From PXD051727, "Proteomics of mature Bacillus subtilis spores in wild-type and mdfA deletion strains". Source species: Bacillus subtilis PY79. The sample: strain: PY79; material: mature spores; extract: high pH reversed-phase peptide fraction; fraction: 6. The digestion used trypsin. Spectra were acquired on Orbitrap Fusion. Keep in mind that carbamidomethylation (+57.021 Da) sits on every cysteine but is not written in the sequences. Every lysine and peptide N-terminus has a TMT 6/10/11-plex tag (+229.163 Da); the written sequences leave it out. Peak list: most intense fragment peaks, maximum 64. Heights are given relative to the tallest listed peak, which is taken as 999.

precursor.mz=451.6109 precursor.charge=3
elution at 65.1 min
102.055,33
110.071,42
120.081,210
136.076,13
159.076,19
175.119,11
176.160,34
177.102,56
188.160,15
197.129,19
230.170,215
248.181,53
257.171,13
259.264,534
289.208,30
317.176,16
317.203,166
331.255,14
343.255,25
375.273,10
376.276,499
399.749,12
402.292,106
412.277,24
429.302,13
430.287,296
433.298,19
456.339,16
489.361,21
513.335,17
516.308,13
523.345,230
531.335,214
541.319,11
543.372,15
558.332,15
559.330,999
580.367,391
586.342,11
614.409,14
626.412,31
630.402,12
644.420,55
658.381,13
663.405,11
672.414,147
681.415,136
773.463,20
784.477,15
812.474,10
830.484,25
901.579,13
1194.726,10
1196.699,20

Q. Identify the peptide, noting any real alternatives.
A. SIEITGFK - 99%

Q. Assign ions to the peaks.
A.
102.055: immonium E
120.081: immonium F
159.076: TG internal
230.170: tag ion
289.208: a1
317.203: b1
376.276: y1
402.292: a2
412.277: b2-H2O
430.287: b2
523.345: y2
531.335: a3
541.319: b3-H2O
559.330: b3
580.367: y3
644.420: a4
663.405: y4-H2O
672.414: b4
681.415: y4
773.463: b5
812.474: b6-H2O
830.484: b6

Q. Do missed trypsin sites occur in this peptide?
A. None.

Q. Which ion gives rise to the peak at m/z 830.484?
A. The peak at m/z 830.484 belongs to b6, i.e. the first 6 residues (SIEITG), charge 1+.

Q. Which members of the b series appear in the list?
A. b1, b2, b3, b4, b5 and b6.

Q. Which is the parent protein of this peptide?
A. UDP-N-acetylglucosamine--N-acetylmuramyl-(pentapeptide) pyrophosphoryl-undecaprenol N-acetylglucosamine transferase (murG, P37585), residues 56 to 63.